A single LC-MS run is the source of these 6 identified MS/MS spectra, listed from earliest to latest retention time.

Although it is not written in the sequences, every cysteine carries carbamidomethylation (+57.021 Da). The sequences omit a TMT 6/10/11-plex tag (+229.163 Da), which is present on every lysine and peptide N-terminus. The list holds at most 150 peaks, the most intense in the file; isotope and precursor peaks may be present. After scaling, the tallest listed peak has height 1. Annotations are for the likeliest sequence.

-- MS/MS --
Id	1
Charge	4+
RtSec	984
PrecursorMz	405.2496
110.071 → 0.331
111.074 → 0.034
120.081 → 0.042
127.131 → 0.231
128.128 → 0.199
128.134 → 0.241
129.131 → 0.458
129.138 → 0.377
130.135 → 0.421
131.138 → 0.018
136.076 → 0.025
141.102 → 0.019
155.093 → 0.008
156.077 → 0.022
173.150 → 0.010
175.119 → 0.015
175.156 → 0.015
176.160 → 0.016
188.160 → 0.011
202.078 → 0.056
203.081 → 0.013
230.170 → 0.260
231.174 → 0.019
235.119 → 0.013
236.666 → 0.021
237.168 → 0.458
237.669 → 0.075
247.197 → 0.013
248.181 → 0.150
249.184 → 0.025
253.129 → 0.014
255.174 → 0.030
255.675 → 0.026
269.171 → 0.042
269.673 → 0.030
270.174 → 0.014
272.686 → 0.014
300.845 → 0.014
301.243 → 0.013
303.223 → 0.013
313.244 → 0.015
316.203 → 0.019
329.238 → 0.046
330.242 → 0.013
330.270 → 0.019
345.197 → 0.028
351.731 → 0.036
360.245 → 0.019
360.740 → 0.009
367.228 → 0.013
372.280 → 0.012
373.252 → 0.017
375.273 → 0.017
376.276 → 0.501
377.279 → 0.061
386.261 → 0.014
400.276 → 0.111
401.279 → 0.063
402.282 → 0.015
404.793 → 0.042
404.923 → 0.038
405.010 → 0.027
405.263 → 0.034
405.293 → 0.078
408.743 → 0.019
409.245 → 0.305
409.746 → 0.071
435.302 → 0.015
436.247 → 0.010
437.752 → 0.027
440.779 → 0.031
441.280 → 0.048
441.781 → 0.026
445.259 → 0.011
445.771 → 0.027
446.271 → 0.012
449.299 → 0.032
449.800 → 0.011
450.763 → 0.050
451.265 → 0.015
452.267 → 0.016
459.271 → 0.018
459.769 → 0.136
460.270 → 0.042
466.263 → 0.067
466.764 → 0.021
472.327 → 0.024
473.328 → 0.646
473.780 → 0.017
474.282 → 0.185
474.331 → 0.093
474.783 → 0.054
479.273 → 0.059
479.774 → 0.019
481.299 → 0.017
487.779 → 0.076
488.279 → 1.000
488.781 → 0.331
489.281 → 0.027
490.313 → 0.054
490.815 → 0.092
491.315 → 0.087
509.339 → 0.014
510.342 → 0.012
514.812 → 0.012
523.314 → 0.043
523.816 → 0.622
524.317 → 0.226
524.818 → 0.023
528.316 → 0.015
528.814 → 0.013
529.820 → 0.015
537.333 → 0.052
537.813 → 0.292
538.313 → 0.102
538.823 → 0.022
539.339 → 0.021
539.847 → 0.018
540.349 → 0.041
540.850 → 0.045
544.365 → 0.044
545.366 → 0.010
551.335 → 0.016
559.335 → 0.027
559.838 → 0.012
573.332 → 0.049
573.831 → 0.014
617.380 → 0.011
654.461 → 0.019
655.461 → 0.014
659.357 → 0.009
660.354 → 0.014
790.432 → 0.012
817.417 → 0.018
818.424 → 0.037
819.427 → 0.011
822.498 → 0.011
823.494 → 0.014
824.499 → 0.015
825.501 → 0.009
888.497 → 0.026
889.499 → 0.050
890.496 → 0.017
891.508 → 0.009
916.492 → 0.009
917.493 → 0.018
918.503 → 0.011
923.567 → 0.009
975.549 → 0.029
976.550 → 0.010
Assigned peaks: 376.276 (y(1) +K), 473.328 (y(2) +P), 237.168 (y(2)²⁺), 544.365 (y(3) +A), 272.686 (y(3)²⁺), 345.197 (b(1) +D), 351.731 (b(2)²⁺ +K), 409.245 (b(3)²⁺ +D), 459.769 (b(4)²⁺ +T), 975.549 (b(5) +G), 488.279 (b(5)²⁺), 537.813 (b(6)²⁺ +V), 573.332 (b(7)²⁺ +A), 450.763 (b(4)-H2O²⁺), 479.273 (b(5)-H2O²⁺), 230.170 (intact tag), 127.131 (tag reporter), 128.128 (tag reporter), 128.134 (tag reporter), 129.131 (tag reporter), 129.138 (tag reporter), 130.135 (tag reporter), 131.138 (tag reporter), 231.174 (intact tag+i), 237.669 (y(2)²⁺+i), 377.279 (y(1)+i), 409.746 (b(3)²⁺+i), 451.265 (b(4)-H2O²⁺+i), 460.270 (b(4)²⁺+i), 474.331 (y(2)+i), 479.774 (b(5)-H2O²⁺+i), 488.781 (b(5)²⁺+i), 489.281 (b(5)²⁺+2i), 538.313 (b(6)²⁺+i), 545.366 (y(3)+i), 573.831 (b(7)²⁺+i), 976.550 (b(5)+i)
Likeliest peptide: DKDTGVAPK [99%]
Modifications: only the fixed ones; Elemental formula: C63[13C]12H127N14[15N]3O21; Monoisotopic mass: 1616.9706 Da; Cleavages seen: 8 of 8

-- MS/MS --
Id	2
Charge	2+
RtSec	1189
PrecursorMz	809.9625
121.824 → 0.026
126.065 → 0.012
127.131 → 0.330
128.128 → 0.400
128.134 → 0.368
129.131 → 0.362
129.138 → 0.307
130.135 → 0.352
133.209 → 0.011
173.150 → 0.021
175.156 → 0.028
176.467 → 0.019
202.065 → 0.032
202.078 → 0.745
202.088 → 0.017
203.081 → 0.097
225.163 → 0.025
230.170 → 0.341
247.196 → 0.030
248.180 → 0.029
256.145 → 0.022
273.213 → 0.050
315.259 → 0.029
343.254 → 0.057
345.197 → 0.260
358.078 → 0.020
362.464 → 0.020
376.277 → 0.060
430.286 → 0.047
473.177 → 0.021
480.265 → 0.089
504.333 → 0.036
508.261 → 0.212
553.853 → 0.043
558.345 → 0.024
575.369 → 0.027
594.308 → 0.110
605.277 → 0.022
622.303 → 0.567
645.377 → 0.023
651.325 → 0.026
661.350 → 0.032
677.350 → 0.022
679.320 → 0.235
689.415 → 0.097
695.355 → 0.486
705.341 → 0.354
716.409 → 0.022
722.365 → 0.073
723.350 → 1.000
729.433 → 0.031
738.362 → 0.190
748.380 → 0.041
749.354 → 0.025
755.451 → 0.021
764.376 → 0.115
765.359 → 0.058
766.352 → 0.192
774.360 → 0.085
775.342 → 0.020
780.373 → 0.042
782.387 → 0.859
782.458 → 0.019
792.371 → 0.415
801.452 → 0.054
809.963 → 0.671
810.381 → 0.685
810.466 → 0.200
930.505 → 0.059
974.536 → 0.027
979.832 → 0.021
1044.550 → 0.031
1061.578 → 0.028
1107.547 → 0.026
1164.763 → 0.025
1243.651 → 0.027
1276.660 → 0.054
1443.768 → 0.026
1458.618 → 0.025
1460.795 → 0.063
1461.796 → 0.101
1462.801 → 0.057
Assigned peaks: 376.277 (y(1) +K), 504.333 (y(2) +Q), 575.369 (y(3) +A), 689.415 (y(4) +N), 974.536 (y(7) +AVD), 1061.578 (y(8) +S), 1276.660 (y(10) +SQ), 343.254 (b(1) +I), 430.286 (b(2) +S), 558.345 (b(3) +Q), 645.377 (b(4) +S), 716.409 (b(5) +A), 930.505 (b(7) +VD), 1044.550 (b(8) +N), 1243.651 (b(10) +AQ), 315.259 (a(1)), 801.452 (p-NH3²⁺), 809.963 (p²⁺), 230.170 (intact tag), 127.131 (tag reporter), 128.128 (tag reporter), 128.134 (tag reporter), 129.131 (tag reporter), 129.138 (tag reporter), 130.135 (tag reporter), 810.466 (p²⁺+i)
Likeliest peptide: ISQSAVDNAQK [90%]
Modifications: only the fixed ones; Elemental formula: C63[13C]8H121N17[15N]2O23; Monoisotopic mass: 1617.9092 Da; Cleavages seen: 9 of 10; Protein match: TolC family protein (EU348_18935, A0A411DS24); Location: 151-161

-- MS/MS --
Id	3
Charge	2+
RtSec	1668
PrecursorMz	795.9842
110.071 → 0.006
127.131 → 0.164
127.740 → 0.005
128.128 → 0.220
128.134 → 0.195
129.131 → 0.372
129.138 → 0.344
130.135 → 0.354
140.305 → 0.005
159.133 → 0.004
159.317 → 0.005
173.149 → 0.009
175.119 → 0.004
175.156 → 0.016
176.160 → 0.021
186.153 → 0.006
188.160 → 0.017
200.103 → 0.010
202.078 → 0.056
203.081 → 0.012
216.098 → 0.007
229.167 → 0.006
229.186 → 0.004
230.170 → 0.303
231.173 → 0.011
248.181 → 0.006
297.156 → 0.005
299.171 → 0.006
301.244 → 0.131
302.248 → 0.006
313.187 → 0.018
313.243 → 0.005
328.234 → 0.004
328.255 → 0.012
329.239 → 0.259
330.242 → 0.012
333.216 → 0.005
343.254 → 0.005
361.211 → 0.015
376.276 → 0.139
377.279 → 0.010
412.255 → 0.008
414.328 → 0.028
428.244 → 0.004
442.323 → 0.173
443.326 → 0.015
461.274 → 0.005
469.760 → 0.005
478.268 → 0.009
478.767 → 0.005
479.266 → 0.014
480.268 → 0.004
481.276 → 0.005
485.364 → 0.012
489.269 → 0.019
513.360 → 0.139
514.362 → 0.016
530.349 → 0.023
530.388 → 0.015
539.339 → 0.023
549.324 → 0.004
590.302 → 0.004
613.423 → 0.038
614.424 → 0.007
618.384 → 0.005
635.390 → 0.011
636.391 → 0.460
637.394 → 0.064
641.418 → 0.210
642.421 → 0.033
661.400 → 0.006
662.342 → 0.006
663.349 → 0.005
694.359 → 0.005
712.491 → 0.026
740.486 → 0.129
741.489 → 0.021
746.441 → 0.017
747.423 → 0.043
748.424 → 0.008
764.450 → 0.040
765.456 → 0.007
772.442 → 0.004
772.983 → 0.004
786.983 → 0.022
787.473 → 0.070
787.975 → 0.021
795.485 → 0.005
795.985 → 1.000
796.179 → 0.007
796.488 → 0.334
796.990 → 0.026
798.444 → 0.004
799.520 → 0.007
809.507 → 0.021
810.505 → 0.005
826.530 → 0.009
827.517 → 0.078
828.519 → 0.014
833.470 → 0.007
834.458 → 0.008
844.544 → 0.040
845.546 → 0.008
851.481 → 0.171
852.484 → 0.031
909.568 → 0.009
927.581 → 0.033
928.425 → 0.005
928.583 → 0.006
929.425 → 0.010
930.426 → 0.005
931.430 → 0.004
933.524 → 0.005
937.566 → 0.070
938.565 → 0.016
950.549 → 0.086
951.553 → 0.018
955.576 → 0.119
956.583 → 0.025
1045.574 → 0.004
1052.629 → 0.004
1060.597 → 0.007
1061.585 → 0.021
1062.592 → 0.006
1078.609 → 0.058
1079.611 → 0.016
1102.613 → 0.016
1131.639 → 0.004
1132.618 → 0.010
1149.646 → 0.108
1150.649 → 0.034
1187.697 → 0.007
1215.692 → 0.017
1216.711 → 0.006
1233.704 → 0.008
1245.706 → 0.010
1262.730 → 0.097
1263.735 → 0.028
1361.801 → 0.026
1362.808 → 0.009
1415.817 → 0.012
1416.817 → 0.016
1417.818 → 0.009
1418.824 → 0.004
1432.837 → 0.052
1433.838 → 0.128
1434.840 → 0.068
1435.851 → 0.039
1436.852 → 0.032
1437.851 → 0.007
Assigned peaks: 376.276 (y(1) +K), 539.339 (y(2) +Y), 636.391 (y(3) +P), 764.450 (y(4) +Q), 851.481 (y(5) +S), 950.549 (y(6) +V), 1078.609 (y(7) +Q), 1149.646 (y(8) +A), 1262.730 (y(9) +I), 329.239 (b(1) +V), 442.323 (b(2) +I), 513.360 (b(3) +A), 641.418 (b(4) +Q), 740.486 (b(5) +V), 827.517 (b(6) +S), 955.576 (b(7) +Q), 1052.629 (b(8) +P), 1215.692 (b(9) +Y), 618.384 (y(3)-H2O), 746.441 (y(4)-H2O), 747.423 (y(4)-NH3), 833.470 (y(5)-H2O), 834.458 (y(5)-NH3), 933.524 (y(6)-NH3), 1060.597 (y(7)-H2O), 1061.585 (y(7)-NH3), 1131.639 (y(8)-H2O), 1132.618 (y(8)-NH3), 1245.706 (y(9)-NH3), 809.507 (b(6)-H2O), 937.566 (b(7)-H2O), 301.244 (a(1)), 414.328 (a(2)), 485.364 (a(3)), 613.423 (a(4)), 712.491 (a(5)), 799.520 (a(6)), 927.581 (a(7)), 1187.697 (a(9)), 786.983 (p-H2O²⁺), 787.473 (p-NH3²⁺), 795.985 (p²⁺), 200.103 (internal-AQ), 216.098 (internal-SQ), 299.171 (internal-AQV), 313.187 (internal-IAQ), 412.255 (internal-IAQV), 230.170 (intact tag), 127.131 (tag reporter), 128.128 (tag reporter), 128.134 (tag reporter), 129.131 (tag reporter), 129.138 (tag reporter), 130.135 (tag reporter), 231.173 (intact tag+i), 302.248 (a(1)+i), 330.242 (b(1)+i), 377.279 (y(1)+i), 443.326 (b(2)+i), 514.362 (b(3)+i), 614.424 (a(4)+i), 637.394 (y(3)+i), 642.421 (b(4)+i), 741.489 (b(5)+i), 748.424 (y(4)-NH3+i), 765.456 (y(4)+i), 787.975 (p-NH3²⁺+i), 796.488 (p²⁺+i), 796.990 (p²⁺+2i), 810.505 (b(6)-H2O+i), 828.519 (b(6)+i), 852.484 (y(5)+i), 928.583 (a(7)+i), 938.565 (b(7)-H2O+i), 951.553 (y(6)+i), 956.583 (b(7)+i), 1062.592 (y(7)-NH3+i), 1079.611 (y(7)+i), 1150.649 (y(8)+i), 1263.735 (y(9)+i)
Likeliest peptide: VIAQVSQPYK [99%]
Modifications: only the fixed ones; Elemental formula: C68[13C]8H125N15[15N]2O19; Monoisotopic mass: 1589.9547 Da; Cleavages seen: 9 of 9; Protein match: SDR family oxidoreductase (EU348_01460, A0A411DHN6); Location: 180-189

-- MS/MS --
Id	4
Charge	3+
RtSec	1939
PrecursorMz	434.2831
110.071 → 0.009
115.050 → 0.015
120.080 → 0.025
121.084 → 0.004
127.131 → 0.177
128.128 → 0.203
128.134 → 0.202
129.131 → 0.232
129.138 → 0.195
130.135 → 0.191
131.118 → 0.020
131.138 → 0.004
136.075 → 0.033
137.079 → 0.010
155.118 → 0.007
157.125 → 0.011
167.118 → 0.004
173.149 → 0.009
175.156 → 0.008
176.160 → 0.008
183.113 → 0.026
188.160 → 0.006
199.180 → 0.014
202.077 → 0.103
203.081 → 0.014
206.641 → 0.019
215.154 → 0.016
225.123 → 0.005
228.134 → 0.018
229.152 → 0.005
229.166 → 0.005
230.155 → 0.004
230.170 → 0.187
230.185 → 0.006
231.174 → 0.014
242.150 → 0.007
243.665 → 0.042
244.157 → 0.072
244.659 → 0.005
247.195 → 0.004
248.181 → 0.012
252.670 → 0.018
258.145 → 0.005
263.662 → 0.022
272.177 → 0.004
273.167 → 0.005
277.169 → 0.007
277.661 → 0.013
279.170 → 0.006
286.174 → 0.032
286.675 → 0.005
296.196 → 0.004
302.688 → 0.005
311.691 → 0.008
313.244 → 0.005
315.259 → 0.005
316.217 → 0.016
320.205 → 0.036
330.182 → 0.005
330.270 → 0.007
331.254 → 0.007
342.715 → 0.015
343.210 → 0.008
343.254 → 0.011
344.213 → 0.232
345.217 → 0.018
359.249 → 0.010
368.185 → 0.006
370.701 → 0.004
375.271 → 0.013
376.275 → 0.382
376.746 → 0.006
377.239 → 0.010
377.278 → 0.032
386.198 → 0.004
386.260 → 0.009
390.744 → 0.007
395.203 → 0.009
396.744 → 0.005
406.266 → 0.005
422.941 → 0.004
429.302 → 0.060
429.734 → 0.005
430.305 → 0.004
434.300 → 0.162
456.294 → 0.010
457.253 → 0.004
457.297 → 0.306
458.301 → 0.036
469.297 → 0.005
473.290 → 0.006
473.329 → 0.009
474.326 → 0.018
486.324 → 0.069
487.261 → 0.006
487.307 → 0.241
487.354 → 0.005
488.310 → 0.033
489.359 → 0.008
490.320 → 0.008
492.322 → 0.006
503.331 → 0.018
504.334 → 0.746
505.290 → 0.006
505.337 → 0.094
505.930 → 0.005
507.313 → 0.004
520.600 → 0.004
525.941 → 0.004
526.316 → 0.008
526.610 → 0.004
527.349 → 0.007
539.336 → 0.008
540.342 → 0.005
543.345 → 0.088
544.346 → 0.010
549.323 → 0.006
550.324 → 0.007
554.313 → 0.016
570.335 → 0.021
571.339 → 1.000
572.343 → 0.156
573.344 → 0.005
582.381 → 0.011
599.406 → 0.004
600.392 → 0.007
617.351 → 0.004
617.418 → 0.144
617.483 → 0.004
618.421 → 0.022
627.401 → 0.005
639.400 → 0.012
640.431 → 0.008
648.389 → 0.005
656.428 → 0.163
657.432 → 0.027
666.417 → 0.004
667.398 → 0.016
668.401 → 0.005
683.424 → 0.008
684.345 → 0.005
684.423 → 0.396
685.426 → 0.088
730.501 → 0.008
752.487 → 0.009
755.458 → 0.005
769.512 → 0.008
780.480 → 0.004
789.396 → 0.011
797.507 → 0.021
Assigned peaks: 376.275 (y(1) +K), 504.334 (y(2) +Q), 252.670 (y(2)²⁺), 617.418 (y(3) +L), 730.501 (y(4) +L), 344.213 (b(1) +N), 457.297 (b(2) +L), 571.339 (b(3) +N), 684.423 (b(4) +L), 797.507 (b(5) +L), 359.249 (y(1)-NH3), 486.324 (y(2)-H2O), 487.307 (y(2)-NH3), 244.157 (y(2)-NH3²⁺), 599.406 (y(3)-H2O), 600.392 (y(3)-NH3), 554.313 (b(3)-NH3), 666.417 (b(4)-H2O), 667.398 (b(4)-NH3), 780.480 (b(5)-NH3), 316.217 (a(1)), 429.302 (a(2)), 543.345 (a(3)), 656.428 (a(4)), 769.512 (a(5)), 228.134 (internal-LN), 242.150 (internal-LQ), 230.170 (intact tag), 127.131 (tag reporter), 128.128 (tag reporter), 128.134 (tag reporter), 129.131 (tag reporter), 129.138 (tag reporter), 130.135 (tag reporter), 131.138 (tag reporter), 231.174 (intact tag+i), 244.659 (y(2)-NH3²⁺+i), 345.217 (b(1)+i), 377.278 (y(1)+i), 430.305 (a(2)+i), 458.301 (b(2)+i), 488.310 (y(2)-NH3+i), 505.337 (y(2)+i), 544.346 (a(3)+i), 572.343 (b(3)+i), 573.344 (b(3)+2i), 618.421 (y(3)+i), 657.432 (a(4)+i), 668.401 (b(4)-NH3+i), 685.426 (b(4)+i)
Likeliest peptide: NLNLLQK [99%]
Modifications: only the fixed ones; Elemental formula: C53[13C]8H107N13[15N]2O15; Monoisotopic mass: 1299.8280 Da; Cleavages seen: 6 of 6; Protein match: Efflux RND transporter permease subunit (EU348_22145, A0A411DTR5); Location: 507-513

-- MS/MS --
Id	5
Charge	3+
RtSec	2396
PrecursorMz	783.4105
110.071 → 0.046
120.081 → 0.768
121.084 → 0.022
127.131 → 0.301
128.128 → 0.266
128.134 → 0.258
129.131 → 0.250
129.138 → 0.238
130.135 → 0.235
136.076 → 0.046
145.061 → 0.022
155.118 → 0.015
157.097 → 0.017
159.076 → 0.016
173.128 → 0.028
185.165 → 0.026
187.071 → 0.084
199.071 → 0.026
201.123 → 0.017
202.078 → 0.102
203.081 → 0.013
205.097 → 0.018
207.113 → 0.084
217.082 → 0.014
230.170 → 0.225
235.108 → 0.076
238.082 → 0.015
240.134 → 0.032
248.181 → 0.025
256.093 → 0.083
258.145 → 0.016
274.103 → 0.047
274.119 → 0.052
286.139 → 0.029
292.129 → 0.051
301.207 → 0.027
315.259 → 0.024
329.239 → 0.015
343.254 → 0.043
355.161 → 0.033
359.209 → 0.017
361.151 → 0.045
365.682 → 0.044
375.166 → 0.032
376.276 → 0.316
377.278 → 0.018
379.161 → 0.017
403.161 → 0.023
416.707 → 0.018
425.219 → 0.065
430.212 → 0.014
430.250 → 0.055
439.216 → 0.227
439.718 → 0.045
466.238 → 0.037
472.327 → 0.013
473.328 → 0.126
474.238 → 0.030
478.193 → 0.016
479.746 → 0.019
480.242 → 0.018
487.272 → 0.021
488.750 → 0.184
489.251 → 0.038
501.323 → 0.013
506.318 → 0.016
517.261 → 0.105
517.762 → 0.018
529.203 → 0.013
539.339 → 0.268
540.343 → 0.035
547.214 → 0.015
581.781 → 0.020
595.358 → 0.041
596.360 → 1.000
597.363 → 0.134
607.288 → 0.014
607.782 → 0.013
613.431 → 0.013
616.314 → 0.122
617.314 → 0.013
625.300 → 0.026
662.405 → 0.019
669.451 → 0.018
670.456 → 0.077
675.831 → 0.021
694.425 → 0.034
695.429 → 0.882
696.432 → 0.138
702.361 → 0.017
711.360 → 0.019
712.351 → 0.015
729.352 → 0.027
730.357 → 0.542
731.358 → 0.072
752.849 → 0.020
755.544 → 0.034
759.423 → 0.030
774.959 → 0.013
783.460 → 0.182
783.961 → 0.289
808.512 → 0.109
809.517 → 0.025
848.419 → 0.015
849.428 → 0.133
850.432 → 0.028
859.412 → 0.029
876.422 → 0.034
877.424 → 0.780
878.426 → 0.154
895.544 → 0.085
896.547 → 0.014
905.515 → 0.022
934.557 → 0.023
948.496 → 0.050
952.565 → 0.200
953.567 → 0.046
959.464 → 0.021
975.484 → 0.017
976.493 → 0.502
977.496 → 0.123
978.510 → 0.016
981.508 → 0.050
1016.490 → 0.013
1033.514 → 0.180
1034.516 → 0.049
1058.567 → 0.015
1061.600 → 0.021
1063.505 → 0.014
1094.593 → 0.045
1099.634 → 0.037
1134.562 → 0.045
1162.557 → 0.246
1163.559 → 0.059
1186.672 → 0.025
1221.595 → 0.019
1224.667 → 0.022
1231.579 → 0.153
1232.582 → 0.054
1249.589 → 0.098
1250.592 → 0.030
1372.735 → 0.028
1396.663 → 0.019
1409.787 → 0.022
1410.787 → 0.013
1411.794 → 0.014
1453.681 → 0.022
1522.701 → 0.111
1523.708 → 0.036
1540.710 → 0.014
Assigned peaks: 376.276 (y(1) +K), 539.339 (y(2) +Y), 596.360 (y(3) +G), 695.429 (y(4) +V), 808.512 (y(5) +I), 895.544 (y(6) +S), 952.565 (y(7) +G), 1099.634 (y(8) +F), 1186.672 (y(9) +S), 1372.735 (y(11) +GE), 301.207 (b(1) +A), 430.250 (b(2) +E), 487.272 (b(3) +G), 616.314 (b(4) +E), 730.357 (b(5) +N), 877.424 (b(6) +F), 976.493 (b(7) +V), 1033.514 (b(8) +G), 1162.557 (b(9) +E), 1249.589 (b(10) +S), 1396.663 (b(11) +F), 1453.681 (b(12) +G), 1540.710 (b(13) +S), 934.557 (y(7)-H2O), 712.351 (b(5)-H2O), 859.412 (b(6)-H2O), 959.464 (b(7)-NH3), 1016.490 (b(8)-NH3), 1231.579 (b(10)-H2O), 1522.701 (b(13)-H2O), 702.361 (a(5)), 849.428 (a(6)), 948.496 (a(7)), 1134.562 (a(9)), 1221.595 (a(10)), 145.061 (internal-GS), 157.097 (internal-VG), 159.076 (internal-EG-CO), 173.128 (internal-SI-CO), 187.071 (internal-EG), 199.071 (internal-ES-H2O), 201.123 (internal-SI), 205.097 (internal-FG), 207.113 (internal-SF-CO), 217.082 (internal-ES), 235.108 (internal-SF), 240.134 (internal-GSI-H2O), 256.093 (internal-GES-H2O), 258.145 (internal-GSI), 274.103 (internal-GES), 274.119 (internal-SFG-H2O), 286.139 (internal-VGE), 292.129 (internal-SFG), 379.161 (internal-SFGS), 120.081 (imm F), 136.076 (imm Y), 230.170 (intact tag), 127.131 (tag reporter), 128.128 (tag reporter), 128.134 (tag reporter), 129.131 (tag reporter), 129.138 (tag reporter), 130.135 (tag reporter), 121.084 (imm F+i), 377.278 (y(1)+i), 540.343 (y(2)+i), 597.363 (y(3)+i), 617.314 (b(4)+i), 696.432 (y(4)+i), 731.358 (b(5)+i), 809.517 (y(5)+i), 850.432 (a(6)+i), 878.426 (b(6)+i), 896.547 (y(6)+i), 953.567 (y(7)+i), 977.496 (b(7)+i), 1034.516 (b(8)+i), 1163.559 (b(9)+i), 1232.582 (b(10)-H2O+i), 1250.592 (b(10)+i), 1523.708 (b(13)-H2O+i)
Likeliest peptide: AEGENFVGESFGSIVGYK [99%]
Modifications: only the fixed ones; Elemental formula: C101[13C]8H164N22[15N]2O33; Monoisotopic mass: 2347.2102 Da; Cleavages seen: 17 of 17

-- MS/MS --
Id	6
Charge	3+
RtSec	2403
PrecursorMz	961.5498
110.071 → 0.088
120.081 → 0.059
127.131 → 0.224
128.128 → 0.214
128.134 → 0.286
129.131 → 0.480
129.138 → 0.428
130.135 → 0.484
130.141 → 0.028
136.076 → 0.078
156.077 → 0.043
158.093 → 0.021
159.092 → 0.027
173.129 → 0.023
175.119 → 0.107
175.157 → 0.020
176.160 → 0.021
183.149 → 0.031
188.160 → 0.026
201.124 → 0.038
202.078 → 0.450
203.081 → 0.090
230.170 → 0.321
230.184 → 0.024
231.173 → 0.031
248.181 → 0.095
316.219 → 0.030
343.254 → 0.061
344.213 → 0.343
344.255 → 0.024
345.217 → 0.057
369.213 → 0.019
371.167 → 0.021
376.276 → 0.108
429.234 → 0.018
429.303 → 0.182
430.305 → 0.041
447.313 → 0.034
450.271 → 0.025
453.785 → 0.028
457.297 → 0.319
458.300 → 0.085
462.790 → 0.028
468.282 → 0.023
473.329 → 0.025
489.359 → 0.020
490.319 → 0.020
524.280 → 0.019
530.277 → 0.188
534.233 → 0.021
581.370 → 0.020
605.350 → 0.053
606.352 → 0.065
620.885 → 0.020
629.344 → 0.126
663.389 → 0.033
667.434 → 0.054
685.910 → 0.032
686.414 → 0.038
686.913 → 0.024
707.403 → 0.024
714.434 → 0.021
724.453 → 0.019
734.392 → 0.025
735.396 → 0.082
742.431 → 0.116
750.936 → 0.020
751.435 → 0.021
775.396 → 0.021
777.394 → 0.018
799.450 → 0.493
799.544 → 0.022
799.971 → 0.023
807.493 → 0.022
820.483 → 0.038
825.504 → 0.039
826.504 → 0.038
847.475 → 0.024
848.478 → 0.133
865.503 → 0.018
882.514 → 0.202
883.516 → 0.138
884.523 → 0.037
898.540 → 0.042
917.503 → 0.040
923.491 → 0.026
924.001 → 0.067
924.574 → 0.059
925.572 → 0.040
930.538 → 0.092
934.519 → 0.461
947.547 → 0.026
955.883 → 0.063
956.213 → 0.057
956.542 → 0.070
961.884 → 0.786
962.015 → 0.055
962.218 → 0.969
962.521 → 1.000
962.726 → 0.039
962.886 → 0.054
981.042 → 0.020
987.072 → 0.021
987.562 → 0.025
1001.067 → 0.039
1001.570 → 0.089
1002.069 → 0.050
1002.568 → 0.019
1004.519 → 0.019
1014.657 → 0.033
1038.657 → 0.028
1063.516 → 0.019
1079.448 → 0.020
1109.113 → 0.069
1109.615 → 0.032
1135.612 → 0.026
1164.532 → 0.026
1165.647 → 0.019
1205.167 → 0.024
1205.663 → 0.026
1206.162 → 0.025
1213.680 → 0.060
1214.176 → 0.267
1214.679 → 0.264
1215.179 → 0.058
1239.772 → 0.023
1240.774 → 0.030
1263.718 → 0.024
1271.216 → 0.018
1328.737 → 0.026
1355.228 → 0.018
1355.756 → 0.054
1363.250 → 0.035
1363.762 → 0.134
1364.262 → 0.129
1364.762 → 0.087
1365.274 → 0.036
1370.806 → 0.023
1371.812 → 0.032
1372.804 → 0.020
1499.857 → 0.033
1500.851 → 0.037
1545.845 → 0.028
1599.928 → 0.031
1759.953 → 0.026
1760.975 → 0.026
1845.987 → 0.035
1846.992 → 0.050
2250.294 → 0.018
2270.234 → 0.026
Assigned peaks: 175.119 (y(1) +R), 882.514 (y(9)), 1239.772 (y(10) +K), 1370.806 (y(11) +M), 685.910 (y(11)²⁺), 1499.857 (y(12) +E), 799.971 (y(13)²⁺ +V), 1845.987 (y(15) +SC), 923.491 (y(15)²⁺), 1213.680 (y(21)²⁺), 344.213 (b(1) +N), 457.297 (b(2) +I), 667.434 (b(4) +PL), 724.453 (b(5) +G), 825.504 (b(6) +T), 924.574 (b(7) +V), 1001.067 (b(14)²⁺), 158.093 (y(1)-NH3), 1205.167 (y(21)-NH3²⁺), 807.493 (b(6)-H2O), 316.219 (a(1)), 429.303 (a(2)), 955.883 (p-NH3³⁺), 369.213 (internal-PLGT), 468.282 (internal-PLGTV), 524.280 (internal-PGQGAI), 581.370 (internal-PLGTVI), 230.170 (intact tag), 127.131 (tag reporter), 128.128 (tag reporter), 128.134 (tag reporter), 129.131 (tag reporter), 129.138 (tag reporter), 130.135 (tag reporter), 130.141 (tag reporter), 231.173 (intact tag+i), 345.217 (b(1)+i), 430.305 (a(2)+i), 458.300 (b(2)+i), 686.414 (y(11)²⁺+i), 686.913 (y(11)²⁺+2i), 826.504 (b(6)+i), 883.516 (y(9)+i), 884.523 (y(9)+2i), 925.572 (b(7)+i), 956.213 (p-NH3³⁺+i), 956.542 (p-NH3³⁺+2i), 1001.570 (b(14)²⁺+i), 1002.069 (b(14)²⁺+2i), 1002.568 (b(14)²⁺+3i), 1205.663 (y(21)-NH3²⁺+i), 1206.162 (y(21)-NH3²⁺+2i), 1240.774 (y(10)+i), 1371.812 (y(11)+i), 1372.804 (y(11)+2i), 1500.851 (y(12)+i), 1846.992 (y(15)+i)
Likeliest peptide: NIPLGTVISCVEMKPGQGAILAR [99%]
Modifications: only the fixed ones; Elemental formula: C121[13C]8H222N32[15N]2O35S2; Monoisotopic mass: 2881.6287 Da; Cleavages seen: 13 of 22

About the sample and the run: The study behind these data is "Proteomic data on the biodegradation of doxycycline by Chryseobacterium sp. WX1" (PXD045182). Sampled organism(s): Chryseobacterium sp. P567. The protein sample was treated with trypsin for digestion. Acquired on Orbitrap Exploris 480 with HCD.